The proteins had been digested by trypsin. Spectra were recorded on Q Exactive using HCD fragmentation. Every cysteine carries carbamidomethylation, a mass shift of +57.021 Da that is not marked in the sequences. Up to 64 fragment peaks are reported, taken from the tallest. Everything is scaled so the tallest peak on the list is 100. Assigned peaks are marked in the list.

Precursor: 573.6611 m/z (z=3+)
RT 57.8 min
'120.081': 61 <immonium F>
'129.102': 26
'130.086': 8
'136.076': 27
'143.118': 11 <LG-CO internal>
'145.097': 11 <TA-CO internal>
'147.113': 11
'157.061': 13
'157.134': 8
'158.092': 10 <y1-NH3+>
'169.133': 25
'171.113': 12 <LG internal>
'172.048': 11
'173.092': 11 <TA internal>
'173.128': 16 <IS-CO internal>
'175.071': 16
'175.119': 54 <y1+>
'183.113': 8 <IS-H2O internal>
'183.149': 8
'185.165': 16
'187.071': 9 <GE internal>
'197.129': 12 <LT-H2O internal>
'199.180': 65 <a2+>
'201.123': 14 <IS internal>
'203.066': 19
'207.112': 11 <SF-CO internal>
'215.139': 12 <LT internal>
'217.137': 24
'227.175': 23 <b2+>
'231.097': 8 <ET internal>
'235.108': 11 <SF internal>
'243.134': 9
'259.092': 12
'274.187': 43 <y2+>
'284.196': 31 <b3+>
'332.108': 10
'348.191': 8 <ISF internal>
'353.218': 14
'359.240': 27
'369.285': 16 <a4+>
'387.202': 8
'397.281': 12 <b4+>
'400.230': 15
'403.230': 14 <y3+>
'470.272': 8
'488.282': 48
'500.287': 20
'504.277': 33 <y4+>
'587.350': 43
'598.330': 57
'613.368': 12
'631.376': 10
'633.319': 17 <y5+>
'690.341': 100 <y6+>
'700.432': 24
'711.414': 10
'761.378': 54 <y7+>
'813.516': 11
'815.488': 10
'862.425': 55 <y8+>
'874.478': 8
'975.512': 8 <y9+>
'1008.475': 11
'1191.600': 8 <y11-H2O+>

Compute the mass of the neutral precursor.
The expression (m/z − 1.00728) × 3 evaluates to 1717.961 Da.

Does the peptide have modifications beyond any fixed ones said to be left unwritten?
No reportable modification.

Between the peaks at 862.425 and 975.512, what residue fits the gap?
That is a gap of 113.087, so it matches leucine or isoleucine (L/I) (residue mass 113.084).

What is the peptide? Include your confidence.
LLGLISFLTAGETEVR (99%)

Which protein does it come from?
Ribosome-binding ATPase YchF (engD, L7VN22, Thermoclostridium stercorarium), residues 277 to 292.

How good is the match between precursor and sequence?
The error is 0.0 ppm relative to the theoretical m/z of 573.6611.

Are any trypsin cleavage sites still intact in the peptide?
There are none.